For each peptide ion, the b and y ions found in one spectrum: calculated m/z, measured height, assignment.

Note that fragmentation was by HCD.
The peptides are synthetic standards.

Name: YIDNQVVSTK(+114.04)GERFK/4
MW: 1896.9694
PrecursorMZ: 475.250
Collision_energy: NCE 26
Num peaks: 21
147.1128 2 y1
277.1547 4 b2
389.2156 3 y9 3+
392.1816 3 b3
439.7458 2 y6 2+
450.2823 2 y3
490.2696 7 y7 2+
506.2245 5 b4
533.7856 52 y8 2+
535.6058 1 b13 3+
583.3198 100 y9 2+
632.8541 16 y10 2+
634.2831 26 b5
636.3464 6 y5
696.8834 2 y11 2+
733.3515 5 b6
802.9050 1 b13 2+
811.4183 2 y13 2+
878.4843 2 y6
979.5320 1 y7
1066.5640 1 y8

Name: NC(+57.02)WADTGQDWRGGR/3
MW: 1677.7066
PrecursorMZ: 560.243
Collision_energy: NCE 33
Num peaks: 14
175.1190 6 y1
275.0808 28 b2
289.1619 5 y3
316.1748 35 y5 2+
373.6883 2 y6 2+
437.7176 1 y7 2+
461.1602 6 b3
466.2283 12 y8 2+
516.7521 76 y9 2+
574.2656 42 y10 2+
609.7842 100 y11 2+
631.3423 11 y5
702.8238 88 y12 2+
782.8391 4 y13 2+

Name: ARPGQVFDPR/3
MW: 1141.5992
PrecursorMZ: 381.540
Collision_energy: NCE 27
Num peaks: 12
175.1190 6 y1
228.1455 7 b2
255.6428 7 b5 2+
267.6372 3 y4 2+
272.1717 100 y2
305.1770 3 b6 2+
382.2197 7 b4
387.1987 3 y3
510.2783 35 b5
534.2671 9 y4
609.3467 9 b6
633.3355 4 y5

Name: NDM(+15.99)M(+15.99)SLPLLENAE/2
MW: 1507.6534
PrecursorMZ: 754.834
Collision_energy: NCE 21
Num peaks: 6
219.0975 25 y2
333.1405 63 y3
462.1831 18 y4
1047.4850 42 b9
1176.5275 100 b10
1290.5704 53 b11

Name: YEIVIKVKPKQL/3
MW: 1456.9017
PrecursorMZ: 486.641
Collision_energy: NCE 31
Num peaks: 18
132.1019 4 y1
260.1605 8 y2
293.1132 62 b2
388.2554 1 y3
406.1973 8 b3
420.7869 13 y7 2+
477.3289 25 y8 2+
485.3082 24 y4
505.2657 4 b4
526.8632 44 y9 2+
583.4052 100 y10 2+
599.8815 3 b10 2+
613.4032 10 y5
647.9265 47 y11 2+
712.4716 16 y6
840.5665 17 y7
953.6506 11 y8
1052.7190 3 y9

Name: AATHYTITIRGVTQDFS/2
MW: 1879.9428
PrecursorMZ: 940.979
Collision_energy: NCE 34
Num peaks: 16
143.0815 7 b2
244.1292 11 b3
253.1183 6 y2
381.1881 59 b4
544.2514 30 b5
645.2991 12 b6
814.9232 18 b15 2+
819.4177 7 y14 2+
909.4424 13 y8
1022.5266 15 y9
1123.5742 42 y10
1236.6583 40 y11
1337.7059 100 y12
1385.7535 7 b13
1500.7693 77 y13
1637.8282 7 y14

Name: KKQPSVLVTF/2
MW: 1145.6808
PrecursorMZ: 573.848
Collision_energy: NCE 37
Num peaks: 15
166.0863 77 y1
257.1972 13 b2
267.1339 100 y2
334.7081 8 b6 2+
366.2024 2 y3
385.2558 22 b3
391.2502 10 b7 2+
440.7844 3 b8 2+
482.3085 2 b4
491.3082 1 b9 2+
569.3406 3 b5
668.4090 25 b6
781.4930 36 b7
880.5615 25 b8
981.6091 3 b9

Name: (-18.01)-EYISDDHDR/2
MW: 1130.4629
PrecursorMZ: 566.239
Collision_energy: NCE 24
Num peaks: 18
175.1190 17 y1
271.6195 5 y4 2+
275.1026 5 b2
290.1459 15 y2
329.1330 5 y5 2+
372.6490 82 y6 2+
388.1867 29 b3
427.2048 24 y3
429.1910 57 y7 2+
475.2187 13 b4
510.7227 2 y8 2+
542.2318 30 y4
590.2457 2 b5
657.2587 36 y5
744.2907 100 y6
842.3315 5 b7
857.3748 5 y7
957.3585 11 b8

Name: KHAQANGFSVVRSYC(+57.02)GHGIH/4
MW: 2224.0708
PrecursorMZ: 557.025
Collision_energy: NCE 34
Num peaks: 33
156.0768 100 y1
232.1242 4 y4 2+
233.1321 1 b4 2+
266.1612 7 b2
268.6506 2 b5 2+
269.1608 6 y2
325.6721 3 b6 2+
326.1823 14 y3
337.1983 6 b3
354.1828 4 b7 2+
427.7170 3 b8 2+
428.8804 1 y11 3+
457.8911 8 y12 3+
463.2412 5 y4
465.2568 3 b4
471.2330 6 b9 2+
506.9139 2 y13 3+
520.2626 5 y5
536.2939 6 b5
543.7485 6 y9 2+
593.2827 20 y10 2+
642.8170 21 y11 2+
650.3369 5 b6
686.3329 62 y12 2+
699.6659 3 y19 3+
707.3583 12 b7
759.8672 10 y13 2+
788.3779 15 y14 2+
845.3994 6 y15 2+
854.4268 3 b8
880.9179 5 y16 2+
881.9257 4 b16 2+
941.4588 2 b9

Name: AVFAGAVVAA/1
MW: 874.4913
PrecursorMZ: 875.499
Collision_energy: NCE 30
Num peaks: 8
171.1128 6 b2
260.1605 3 y3
318.1812 18 b3
389.2183 10 b4
446.2398 37 b5
517.2769 100 b6
616.3453 49 b7
715.4138 8 b8

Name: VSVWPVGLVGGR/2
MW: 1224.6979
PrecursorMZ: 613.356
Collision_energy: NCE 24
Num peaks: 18
187.1077 3 b2
286.1761 5 b3
289.1619 3 y3
377.7321 13 y8 2+
388.2303 2 y4
470.7718 32 y9 2+
472.2554 24 b4
501.3144 1 y5
520.3060 5 y10 2+
558.3358 6 y6
563.8220 1 y11 2+
569.3082 2 b5
657.4042 4 y7
668.3766 1 b6
754.4570 100 y8
940.5363 16 y9
1039.6047 2 y10
1126.6367 1 y11

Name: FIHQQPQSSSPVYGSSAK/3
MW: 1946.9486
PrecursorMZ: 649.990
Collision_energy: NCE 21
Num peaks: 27
376.1979 4 b6 2+
398.2187 4 b3
404.7136 75 y8 2+
440.2272 34 b7 2+
448.2296 17 y9 2+
449.2354 11 y5
483.7432 30 b8 2+
526.2772 2 b4
527.2593 15 b9 2+
535.2617 4 y11 2+
570.7753 36 b10 2+
612.2988 21 y6
619.3016 4 b11 2+
647.8173 28 y13 2+
654.3358 28 b5
668.8359 8 b12 2+
711.3672 8 y7
750.3675 4 b13 2+
751.3886 2 b6
808.4199 100 y8
879.4471 8 b7
895.4520 21 y9
966.4792 4 b8
982.4840 13 y10
1053.5112 4 b9
1069.5160 23 y11
1140.5432 13 b10